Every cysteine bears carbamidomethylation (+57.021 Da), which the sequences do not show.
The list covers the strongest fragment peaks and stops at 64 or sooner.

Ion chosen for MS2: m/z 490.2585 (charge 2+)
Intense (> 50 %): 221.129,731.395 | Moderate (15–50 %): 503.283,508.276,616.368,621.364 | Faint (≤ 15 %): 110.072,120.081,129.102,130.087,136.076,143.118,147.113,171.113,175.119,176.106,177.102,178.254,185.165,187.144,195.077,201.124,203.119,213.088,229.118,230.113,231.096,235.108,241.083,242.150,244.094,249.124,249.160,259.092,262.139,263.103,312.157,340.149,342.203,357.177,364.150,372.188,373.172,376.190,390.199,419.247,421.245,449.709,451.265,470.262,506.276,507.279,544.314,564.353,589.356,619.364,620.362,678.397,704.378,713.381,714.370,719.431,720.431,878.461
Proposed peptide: TFDLLQDK
Match confidence: confident, 99%
Modified residues: none; Elemental formula: C44H70N10O15; Cleavages seen: 7 of 7; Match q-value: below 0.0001; Protein: Uncharacterized protein (Moth_1668, Q2RHW9); Protein positions: 261-268; Protein's organism: Moorella thermoacetica
Fragment annotation: 120.08 [Imm-F], 129.10 [y1-H2O], 130.09 [y1-NH3], 147.11 [y1], 201.12 [internal DL-CO], 221.13 [a2], 229.12 [internal DL], 235.11 [internal FD-CO], 242.15 [internal LQ], 244.09 [internal QD], 249.12 [b2], 262.14 [y2], 263.10 [internal FD], 342.20 [internal DLL], 357.18 [internal LQD], 364.15 [b3], 372.19 [y3-H2O], 373.17 [y3-NH3], 376.19 [internal FDL], 390.20 [y3], 470.26 [internal DLLQ], 503.28 [y4], 616.37 [y5], 713.38 [y6-H2O], 714.37 [y6-NH3], 731.40 [y6], 878.46 [y7]

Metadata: The sample was obtained from Moorella thermoacetica ATCC 39073. enzyme=trypsin. Instrument: Orbitrap Fusion Lumos, HCD.